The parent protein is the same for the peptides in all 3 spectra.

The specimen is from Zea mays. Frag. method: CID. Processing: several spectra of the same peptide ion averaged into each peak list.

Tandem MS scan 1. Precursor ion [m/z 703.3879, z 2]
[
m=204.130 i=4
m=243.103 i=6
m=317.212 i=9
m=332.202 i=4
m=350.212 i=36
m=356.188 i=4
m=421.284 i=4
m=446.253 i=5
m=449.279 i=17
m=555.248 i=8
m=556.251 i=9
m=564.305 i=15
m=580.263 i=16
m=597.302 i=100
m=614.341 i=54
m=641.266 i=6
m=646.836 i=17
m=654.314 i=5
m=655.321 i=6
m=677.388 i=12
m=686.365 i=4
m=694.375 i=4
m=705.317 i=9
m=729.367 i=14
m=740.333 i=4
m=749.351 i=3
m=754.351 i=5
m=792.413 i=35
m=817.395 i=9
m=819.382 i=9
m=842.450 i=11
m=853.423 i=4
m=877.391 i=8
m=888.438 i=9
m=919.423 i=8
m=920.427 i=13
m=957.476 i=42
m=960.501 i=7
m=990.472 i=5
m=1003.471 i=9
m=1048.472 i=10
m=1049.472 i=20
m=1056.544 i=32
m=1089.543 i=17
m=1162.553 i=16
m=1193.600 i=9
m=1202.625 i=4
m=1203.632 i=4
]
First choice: IVHVDIDPAEIGK
Match confidence: 99%
What each peak is:
[
m=204.130 i=4 y2
m=243.103 i=6 n/a
m=317.212 i=9 y3
m=332.202 i=4 b3-H2O
m=350.212 i=36 b3
m=356.188 i=4 n/a
m=421.284 i=4 a4
m=446.253 i=5 y4
m=449.279 i=17 b4
m=555.248 i=8 n/a
m=556.251 i=9 n/a
m=564.305 i=15 b5
m=580.263 i=16 n/a
m=597.302 i=100 y11++
m=614.341 i=54 y6
m=641.266 i=6 n/a
m=646.836 i=17 y12++
m=654.314 i=5 n/a
m=655.321 i=6 n/a
m=677.388 i=12 b6
m=686.365 i=4 n/a
m=694.375 i=4 precursor-H2O++
m=705.317 i=9 n/a
m=729.367 i=14 y7
m=740.333 i=4 n/a
m=749.351 i=3 n/a
m=754.351 i=5 n/a
m=792.413 i=35 b7
m=817.395 i=9 n/a
m=819.382 i=9 n/a
m=842.450 i=11 y8
m=853.423 i=4 n/a
m=877.391 i=8 n/a
m=888.438 i=9 n/a
m=919.423 i=8 n/a
m=920.427 i=13 n/a
m=957.476 i=42 y9
m=960.501 i=7 b9
m=990.472 i=5 n/a
m=1003.471 i=9 n/a
m=1048.472 i=10 n/a
m=1049.472 i=20 n/a
m=1056.544 i=32 y10
m=1089.543 i=17 b10
m=1162.553 i=16 n/a
m=1193.600 i=9 y11
m=1202.625 i=4 b11
m=1203.632 i=4 b11 iso1
]

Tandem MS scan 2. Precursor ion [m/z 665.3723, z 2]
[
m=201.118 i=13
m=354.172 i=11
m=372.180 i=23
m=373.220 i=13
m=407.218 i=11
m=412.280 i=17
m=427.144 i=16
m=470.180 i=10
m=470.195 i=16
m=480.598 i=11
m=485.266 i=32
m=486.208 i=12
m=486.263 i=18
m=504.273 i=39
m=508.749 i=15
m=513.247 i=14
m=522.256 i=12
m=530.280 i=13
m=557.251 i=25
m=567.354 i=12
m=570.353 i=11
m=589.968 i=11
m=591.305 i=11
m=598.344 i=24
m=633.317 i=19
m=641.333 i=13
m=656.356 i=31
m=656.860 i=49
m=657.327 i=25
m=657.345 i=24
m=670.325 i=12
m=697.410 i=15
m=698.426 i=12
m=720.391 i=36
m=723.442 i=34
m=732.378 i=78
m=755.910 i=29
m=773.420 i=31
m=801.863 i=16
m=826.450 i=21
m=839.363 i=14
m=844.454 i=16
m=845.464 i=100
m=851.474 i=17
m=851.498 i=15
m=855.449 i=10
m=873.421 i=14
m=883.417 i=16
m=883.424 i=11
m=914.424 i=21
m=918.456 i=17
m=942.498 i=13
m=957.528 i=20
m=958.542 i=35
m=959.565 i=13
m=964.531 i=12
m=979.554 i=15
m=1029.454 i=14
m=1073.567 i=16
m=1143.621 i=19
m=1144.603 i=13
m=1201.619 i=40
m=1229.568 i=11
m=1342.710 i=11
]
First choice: KGADILVESLER
Match confidence: 99%
What each peak is:
[
m=201.118 i=13 int SL
m=354.172 i=11 b4-H2O
m=372.180 i=23 b4
m=373.220 i=13 n/a
m=407.218 i=11 n/a
m=412.280 i=17 n/a
m=427.144 i=16 n/a
m=470.180 i=10 n/a
m=470.195 i=16 n/a
m=480.598 i=11 n/a
m=485.266 i=32 b5
m=486.208 i=12 n/a
m=486.263 i=18 y4-H2O
m=504.273 i=39 y4
m=508.749 i=15 n/a
m=513.247 i=14 n/a
m=522.256 i=12 n/a
m=530.280 i=13 n/a
m=557.251 i=25 n/a
m=567.354 i=12 n/a
m=570.353 i=11 a6
m=589.968 i=11 n/a
m=591.305 i=11 n/a
m=598.344 i=24 b6
m=633.317 i=19 y5
m=641.333 i=13 n/a
m=656.356 i=31 precursor-H2O++
m=656.860 i=49 precursor-NH3++
m=657.327 i=25 n/a
m=657.345 i=24 n/a
m=670.325 i=12 n/a
m=697.410 i=15 b7
m=698.426 i=12 n/a
m=720.391 i=36 n/a
m=723.442 i=34 n/a
m=732.378 i=78 y6
m=755.910 i=29 n/a
m=773.420 i=31 n/a
m=801.863 i=16 n/a
m=826.450 i=21 b8
m=839.363 i=14 n/a
m=844.454 i=16 n/a
m=845.464 i=100 y7
m=851.474 i=17 n/a
m=851.498 i=15 n/a
m=855.449 i=10 n/a
m=873.421 i=14 n/a
m=883.417 i=16 n/a
m=883.424 i=11 n/a
m=914.424 i=21 n/a
m=918.456 i=17 n/a
m=942.498 i=13 n/a
m=957.528 i=20 n/a
m=958.542 i=35 y8
m=959.565 i=13 n/a
m=964.531 i=12 n/a
m=979.554 i=15 n/a
m=1029.454 i=14 n/a
m=1073.567 i=16 y9
m=1143.621 i=19 n/a
m=1144.603 i=13 y10
m=1201.619 i=40 y11
m=1229.568 i=11 n/a
m=1342.710 i=11 n/a
]

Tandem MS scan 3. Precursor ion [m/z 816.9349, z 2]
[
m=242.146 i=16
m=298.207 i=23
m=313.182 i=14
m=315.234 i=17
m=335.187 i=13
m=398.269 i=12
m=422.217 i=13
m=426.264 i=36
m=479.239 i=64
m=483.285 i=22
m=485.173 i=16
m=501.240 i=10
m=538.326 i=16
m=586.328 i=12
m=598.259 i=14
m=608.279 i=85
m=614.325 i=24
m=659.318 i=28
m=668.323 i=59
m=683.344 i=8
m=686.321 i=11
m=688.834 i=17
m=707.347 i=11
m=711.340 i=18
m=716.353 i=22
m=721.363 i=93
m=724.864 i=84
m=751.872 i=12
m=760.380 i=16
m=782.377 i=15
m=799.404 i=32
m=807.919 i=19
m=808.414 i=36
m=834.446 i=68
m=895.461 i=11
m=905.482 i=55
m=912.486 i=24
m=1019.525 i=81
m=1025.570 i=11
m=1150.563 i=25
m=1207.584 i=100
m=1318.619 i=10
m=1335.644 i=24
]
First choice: LALQGMNALLEGSTSK
Match confidence: 99%
What each peak is:
[
m=242.146 i=16 int LQ
m=298.207 i=23 b3
m=313.182 i=14 int ALQ
m=315.234 i=17 n/a
m=335.187 i=13 y3
m=398.269 i=12 a4
m=422.217 i=13 y4
m=426.264 i=36 b4
m=479.239 i=64 y5
m=483.285 i=22 b5
m=485.173 i=16 n/a
m=501.240 i=10 n/a
m=538.326 i=16 n/a
m=586.328 i=12 a6
m=598.259 i=14 n/a
m=608.279 i=85 y6
m=614.325 i=24 b6
m=659.318 i=28 y13-H2O++
m=668.323 i=59 y13++
m=683.344 i=8 n/a
m=686.321 i=11 n/a
m=688.834 i=17 n/a
m=707.347 i=11 n/a
m=711.340 i=18 b7-NH3
m=716.353 i=22 y14-NH3++
m=721.363 i=93 y7
m=724.864 i=84 y14++
m=751.872 i=12 y15-NH3++
m=760.380 i=16 y15++
m=782.377 i=15 b8-NH3
m=799.404 i=32 b8
m=807.919 i=19 precursor-H2O++
m=808.414 i=36 precursor-NH3++
m=834.446 i=68 y8
m=895.461 i=11 b9-NH3
m=905.482 i=55 y9
m=912.486 i=24 b9
m=1019.525 i=81 y10
m=1025.570 i=11 b10
m=1150.563 i=25 y11
m=1207.584 i=100 y12
m=1318.619 i=10 y13-NH3
m=1335.644 i=24 y13
]

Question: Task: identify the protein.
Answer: Acetolactate synthase 1, chloroplastic (ALS1, Q41768).

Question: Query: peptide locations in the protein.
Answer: KGADILVESLER (66-77), IVHVDIDPAEIGK (359-371), LALQGMNALLEGSTSK (385-400).

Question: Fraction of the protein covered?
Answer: Coverage 6% (41/638 residues).